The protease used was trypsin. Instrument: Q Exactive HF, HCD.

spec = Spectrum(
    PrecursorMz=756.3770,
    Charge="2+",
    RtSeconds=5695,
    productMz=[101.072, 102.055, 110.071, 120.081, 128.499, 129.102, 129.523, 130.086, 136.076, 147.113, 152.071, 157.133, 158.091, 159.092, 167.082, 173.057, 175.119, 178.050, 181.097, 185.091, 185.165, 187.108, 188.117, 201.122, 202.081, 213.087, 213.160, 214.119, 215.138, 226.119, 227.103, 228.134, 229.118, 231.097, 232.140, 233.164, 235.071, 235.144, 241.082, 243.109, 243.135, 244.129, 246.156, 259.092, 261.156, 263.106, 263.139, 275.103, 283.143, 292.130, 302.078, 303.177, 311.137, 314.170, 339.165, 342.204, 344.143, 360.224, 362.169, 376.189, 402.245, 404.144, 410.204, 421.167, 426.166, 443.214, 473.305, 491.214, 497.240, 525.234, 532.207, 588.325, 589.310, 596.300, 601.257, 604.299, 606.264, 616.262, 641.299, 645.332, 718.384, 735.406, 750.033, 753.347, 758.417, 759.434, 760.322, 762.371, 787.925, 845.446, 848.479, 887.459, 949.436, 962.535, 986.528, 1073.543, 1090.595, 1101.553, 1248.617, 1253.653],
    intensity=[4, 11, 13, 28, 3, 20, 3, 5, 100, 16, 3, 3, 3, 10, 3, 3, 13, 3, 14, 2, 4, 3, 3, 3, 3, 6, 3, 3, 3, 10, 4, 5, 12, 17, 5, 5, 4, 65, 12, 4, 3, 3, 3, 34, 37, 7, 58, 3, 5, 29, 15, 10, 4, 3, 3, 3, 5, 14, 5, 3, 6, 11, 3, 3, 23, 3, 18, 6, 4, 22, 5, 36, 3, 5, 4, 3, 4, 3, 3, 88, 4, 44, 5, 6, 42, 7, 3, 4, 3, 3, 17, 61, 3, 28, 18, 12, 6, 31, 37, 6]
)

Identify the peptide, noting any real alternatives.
{"EEYQNLFDLVNK": "90%"}

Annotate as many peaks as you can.
imm. Y (136.08), y6 (735.41), y2 (261.16), y5 (588.33), b2 (259.09), imm. F (120.08), y8 (962.54), y1-H2O (129.10), y4 (473.31), y7 (848.48), a2 (231.10), y1 (147.11), y3 (360.22), b2-H2O (241.08), y9-NH3 (1073.54), a1 (102.06), b3-H2O (404.14), y10 (1253.65), y9 (1090.60), y1-NH3 (130.09), b4-H2O (532.21), imm. Q (101.07), y6-NH3 (718.38), b6-NH3 (760.32), y2-NH3 (244.13), int LFD (376.19)
Probably co-isolated: VYFDVEIGGEVAGR/2 at m/z 755.88, with y1 (175.12), y2 (232.14), b2 (263.14), y3 (303.18), y4 (402.25), b3 (410.20), b4 (525.23), y7 (645.33), b6 (753.35), y8 (758.42), y9 (887.46), y10 (986.53), y11 (1101.55), y12 (1248.62)